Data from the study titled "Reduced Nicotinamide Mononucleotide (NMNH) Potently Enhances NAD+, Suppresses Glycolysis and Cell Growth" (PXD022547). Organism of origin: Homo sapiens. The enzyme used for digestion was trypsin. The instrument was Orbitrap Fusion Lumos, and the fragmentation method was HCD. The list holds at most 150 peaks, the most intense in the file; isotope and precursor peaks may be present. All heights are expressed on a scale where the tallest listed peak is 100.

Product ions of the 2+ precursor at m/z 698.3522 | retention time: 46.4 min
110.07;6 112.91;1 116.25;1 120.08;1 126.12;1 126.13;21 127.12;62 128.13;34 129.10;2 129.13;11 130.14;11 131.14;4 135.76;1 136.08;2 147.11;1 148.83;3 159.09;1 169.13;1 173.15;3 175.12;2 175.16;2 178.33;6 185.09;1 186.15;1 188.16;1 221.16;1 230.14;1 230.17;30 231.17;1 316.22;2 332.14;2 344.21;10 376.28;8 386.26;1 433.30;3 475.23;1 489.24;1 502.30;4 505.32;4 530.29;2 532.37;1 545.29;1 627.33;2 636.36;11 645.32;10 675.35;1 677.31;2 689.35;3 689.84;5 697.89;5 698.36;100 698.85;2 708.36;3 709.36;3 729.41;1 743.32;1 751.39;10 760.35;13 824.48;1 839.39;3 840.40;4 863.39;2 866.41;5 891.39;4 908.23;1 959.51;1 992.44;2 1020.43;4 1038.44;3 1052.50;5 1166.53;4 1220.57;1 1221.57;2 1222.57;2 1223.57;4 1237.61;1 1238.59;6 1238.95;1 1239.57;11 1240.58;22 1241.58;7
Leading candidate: (+229.16)-NWDDMEK(+229.16)
Match probability: 99%
Other contenders: none close
Mods: a TMT 6/10/11-plex tag on the N-terminus and a TMT 6/10/11-plex tag on K7; Monoisotopic mass: 1394.6906 Da; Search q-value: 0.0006; Residues whose order the peaks leave open: none
Fragment assignments:
p++: 698.36
reporter: 127.12
reporter: 128.13
cleaved tag: 230.17
reporter: 126.13
b4: 760.35
y3: 636.36
reporter: 130.14
reporter: 129.13
b3: 645.32
b1: 344.21
y4: 751.39
y1: 376.28
p-NH3++: 689.84
y6: 1052.50
y5: 866.41
b6: 1020.43
b5: 891.39
a2: 502.30
y2: 505.32
reporter: 131.14
p-H2O++: 689.35
b2: 530.29
a1: 316.22
a5: 863.39
b4-NH3: 743.32
cleaved tag iso1: 231.17
imm. W: 159.09
reporter: 126.12